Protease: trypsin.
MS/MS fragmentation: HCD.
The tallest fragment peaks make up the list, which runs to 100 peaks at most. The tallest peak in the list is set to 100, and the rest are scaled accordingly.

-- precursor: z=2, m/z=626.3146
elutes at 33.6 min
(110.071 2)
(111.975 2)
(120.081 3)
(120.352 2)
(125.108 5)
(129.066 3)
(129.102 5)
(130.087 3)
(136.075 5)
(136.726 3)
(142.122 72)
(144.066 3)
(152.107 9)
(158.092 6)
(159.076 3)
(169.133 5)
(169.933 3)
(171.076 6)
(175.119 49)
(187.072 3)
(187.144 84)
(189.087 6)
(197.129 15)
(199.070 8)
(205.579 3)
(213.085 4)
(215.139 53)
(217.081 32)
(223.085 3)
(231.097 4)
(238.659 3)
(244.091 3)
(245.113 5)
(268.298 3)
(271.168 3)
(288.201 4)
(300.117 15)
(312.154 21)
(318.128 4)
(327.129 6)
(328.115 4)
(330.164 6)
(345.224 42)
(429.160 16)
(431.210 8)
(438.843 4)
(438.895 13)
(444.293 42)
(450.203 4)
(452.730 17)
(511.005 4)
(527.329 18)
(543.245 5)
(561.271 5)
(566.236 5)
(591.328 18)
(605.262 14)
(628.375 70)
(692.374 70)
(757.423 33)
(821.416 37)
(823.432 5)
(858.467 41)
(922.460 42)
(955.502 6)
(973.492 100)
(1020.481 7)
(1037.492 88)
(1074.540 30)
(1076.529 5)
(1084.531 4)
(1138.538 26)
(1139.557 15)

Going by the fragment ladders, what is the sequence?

The neutral mass is 1250.615 Da for the 2+ precursor at m/z 626.3146.

With water plus a proton (19.018) as the starting point, the y ladder from the C-terminus reads:
y1 175.119: +156.101 = R
y2 288.201: +113.082 = L/I
y3 345.224: +57.023 = G
y4 444.293: +99.069 = V
y5 591.328: +147.035 = M(+15.99)
y6 692.374: +101.046 = T
y7 821.416: +129.042 = E
y8 922.460: +101.044 = T
y9 1037.492: +115.032 = D
y10 1138.538: +101.046 = T
MH+ exceeds the last y ion by 113.08, corresponding to L/I

For the b series, read from the N-terminus and start from a proton (1.007):
b2 215.139: +214.132 = possibly L/I + T
b3 330.164: +115.025 = D
b4 431.210: +101.046 = T

Calculated mass 1250.618 Da; matched peptide ITDTETM[Oxidation]VGIR. Note that the steps do not separate L from I.

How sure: confident
Fragment ions:
mz,ion
158.092,y1-NH3
175.119,y1
187.144,a2
189.087,int TD-CO
197.129,b2-H2O
199.070,int TD-H2O
213.085,int TE-H2O
215.139,b2
217.081,int TD
231.097,int TE
288.201,y2
300.117,int TDT-H2O
312.154,b3-H2O
318.128,int TDT
330.164,b3
345.224,y3
431.210,b4
444.293,y4
452.730,y8-H2O²⁺
527.329,y5-CH4SO
591.328,y5
628.375,y6-CH4SO
692.374,y6
757.423,y7-CH4SO
821.416,y7
858.467,y8-CH4SO
922.460,y8
973.492,y9-CH4SO
1037.492,y9
1074.540,y10-CH4SO
1138.538,y10